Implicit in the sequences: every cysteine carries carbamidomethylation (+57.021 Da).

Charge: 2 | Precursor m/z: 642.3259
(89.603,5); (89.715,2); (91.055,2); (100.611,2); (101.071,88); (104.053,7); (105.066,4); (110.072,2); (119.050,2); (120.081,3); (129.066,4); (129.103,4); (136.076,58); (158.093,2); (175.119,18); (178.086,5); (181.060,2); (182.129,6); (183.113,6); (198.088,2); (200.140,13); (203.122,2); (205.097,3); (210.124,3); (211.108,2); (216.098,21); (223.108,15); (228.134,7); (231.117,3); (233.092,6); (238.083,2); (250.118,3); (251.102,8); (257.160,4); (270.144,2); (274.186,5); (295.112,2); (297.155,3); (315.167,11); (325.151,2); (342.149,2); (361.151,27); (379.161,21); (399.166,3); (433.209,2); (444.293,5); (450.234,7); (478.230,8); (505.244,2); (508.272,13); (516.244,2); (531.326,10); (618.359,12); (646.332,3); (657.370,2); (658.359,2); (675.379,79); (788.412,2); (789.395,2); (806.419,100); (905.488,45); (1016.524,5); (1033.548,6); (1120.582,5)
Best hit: YSQVMGSSGIVR - 99%
PTMs: none; Calculated mass: 1282.6340 Da; Mass error: +2.6 ppm; Explained intensity: 89%; Cleavages seen: 10 of 11; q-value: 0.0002; Observed mass: 1282.637 Da; Stretches of unproven order: G9-I10
Interpreted peaks:
imm Q	101.07
imm M	104.05
imm Y	136.08
y1-NH3	158.09
y1	175.12
internal SQ-H2O	198.09
internal QV-CO	200.14
internal VM-CO	203.12
internal SQ	216.10
a2	223.11
internal QV	228.13
internal VM	231.12
b2-H2O	233.09
b2	251.10
y2-NH3	257.16
y2	274.19
internal SQV-H2O	297.16
internal SQV	315.17
b3-H2O	361.15
b3	379.16
y4	444.29
a4	450.23
b4	478.23
y10-H2O^2	508.27
y5	531.33
y6	618.36
y7-H2O	657.37
y7-NH3	658.36
y7	675.38
y8-H2O	788.41
y8-NH3	789.40
y8	806.42
y9	905.49
y10-NH3	1016.52
y10	1033.55
y11	1120.58

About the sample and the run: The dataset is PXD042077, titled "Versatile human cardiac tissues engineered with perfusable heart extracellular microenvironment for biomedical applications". In terms of species, the sample is from Sus scrofa domesticus. Conditions of this sample: material: decellularized heart extracellular matrix hydrogel. Protease: trypsin. The fragmentation method was HCD, and the measurements were made on Q Exactive HF.